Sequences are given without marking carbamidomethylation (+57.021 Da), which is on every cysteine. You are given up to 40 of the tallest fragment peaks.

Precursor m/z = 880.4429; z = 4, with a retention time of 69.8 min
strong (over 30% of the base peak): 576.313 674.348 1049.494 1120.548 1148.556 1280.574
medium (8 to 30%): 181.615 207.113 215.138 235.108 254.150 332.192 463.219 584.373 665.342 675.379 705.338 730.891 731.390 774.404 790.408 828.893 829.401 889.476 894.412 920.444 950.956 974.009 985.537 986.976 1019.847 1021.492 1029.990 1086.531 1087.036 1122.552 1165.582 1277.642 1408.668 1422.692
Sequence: FSLDVSRDEVKALSALMTFKCACVDVPFGGAK 99%
PTMs: only the fixed ones
Chemical formula: C155H248N40O47S3
Precursor mass error: +0.5 ppm
Intensity explained: 82%
Cleavages seen: 19 of 31
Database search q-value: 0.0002
Protein: Glutamate dehydrogenase, mitochondrial (Gdh, P54385)
Taxon: Drosophila melanogaster
Precursor neutral mass: 3517.742 Da
Labelled peaks:
207.113,a_2
235.108,b_2
332.192,y_4
463.219,b_4
576.313,y_6
665.342,b_12-H2O^2
674.348,b_12^2
675.379,y_7
730.891,b_13^2
731.390,b_13^2+i
774.404,b_14^2
790.408,y_8
828.893,y_15^2
829.401,y_15^2+i
889.476,y_9
894.412,y_16^2
920.444,b_8
950.956,y_17^2
1021.492,a_9
1029.990,y_19^2
1049.494,b_9
1086.531,y_20^2
1087.036,y_20^2+i
1120.548,y_11
1148.556,b_10
1280.574,y_12
1408.668,y_13
1422.692,b_25^2

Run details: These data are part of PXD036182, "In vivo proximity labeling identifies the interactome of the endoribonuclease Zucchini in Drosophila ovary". Taxon: Drosophila melanogaster. Recorded for this sample: material: ovary; extract: streptavidin-enriched biotinylated peptides. Proteins were digested with trypsin. Acquired on Orbitrap Eclipse with HCD.